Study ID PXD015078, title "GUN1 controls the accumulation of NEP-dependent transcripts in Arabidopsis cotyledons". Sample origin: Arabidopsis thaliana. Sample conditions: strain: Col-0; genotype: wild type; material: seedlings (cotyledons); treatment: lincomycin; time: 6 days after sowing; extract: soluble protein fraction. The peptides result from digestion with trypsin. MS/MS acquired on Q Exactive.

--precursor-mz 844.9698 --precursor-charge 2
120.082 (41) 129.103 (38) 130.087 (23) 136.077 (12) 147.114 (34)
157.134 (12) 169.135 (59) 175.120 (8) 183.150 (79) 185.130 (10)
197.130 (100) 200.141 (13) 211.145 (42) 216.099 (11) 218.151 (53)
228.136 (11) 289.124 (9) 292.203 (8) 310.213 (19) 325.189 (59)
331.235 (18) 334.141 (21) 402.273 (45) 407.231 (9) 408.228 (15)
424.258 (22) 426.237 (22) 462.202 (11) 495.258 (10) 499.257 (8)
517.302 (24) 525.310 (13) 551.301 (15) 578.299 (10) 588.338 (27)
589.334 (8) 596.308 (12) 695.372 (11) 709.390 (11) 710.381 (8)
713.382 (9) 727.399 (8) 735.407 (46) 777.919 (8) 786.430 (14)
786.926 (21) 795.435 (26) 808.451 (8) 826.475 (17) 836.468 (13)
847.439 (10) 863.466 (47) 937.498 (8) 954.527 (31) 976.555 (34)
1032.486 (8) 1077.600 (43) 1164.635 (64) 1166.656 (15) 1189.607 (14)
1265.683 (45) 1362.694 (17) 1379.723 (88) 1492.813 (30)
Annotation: {"147.114": "y1", "218.151": "y2", "331.235": "y3", "402.273": "y4", "517.302": "y5", "588.338": "y6", "735.407": "y7", "863.466": "y8", "976.555": "y9", "1077.600": "y10", "1164.635": "y11", "1265.683": "y12", "1379.723": "y13", "1492.813": "y14", "795.435": "y15^2+", "197.130": "b2", "310.213": "b3", "424.258": "b4", "525.310": "b5", "713.382": "b7", "826.475": "b8", "954.527": "b9", "129.103": "y1-H2O", "130.087": "y1-NH3", "200.141": "y2-H2O", "1362.694": "y13-NH3", "786.430": "y15-H2O^2+", "786.926": "y15-NH3^2+", "292.203": "b3-H2O", "407.231": "b4-NH3", "695.372": "b7-H2O", "808.451": "b8-H2O", "937.498": "b9-NH3", "169.135": "a2", "157.134": "internal-AL-CO", "183.150": "internal-PI-CO", "185.130": "internal-AL", "211.145": "internal-PI", "216.099": "internal-NT", "228.136": "internal-IN", "325.189": "internal-PIN", "334.141": "internal-FAD", "426.237": "internal-PINT", "462.202": "internal-QFAD", "120.082": "Imm-F"}
Top candidate: VPINTSTIQFADALAK
Confidence: 99%
Lower-ranked matches: none close
PTMs: none
Elemental formula: C76H125N19O24
Calculated mass: 1687.9145 Da
Precursor mass error: +6.2 ppm
Share of listed intensity explained: 87%
Backbone bonds with an ion: 15 of 15
Measured neutral mass: 1687.925 Da
Stretches of unproven order: none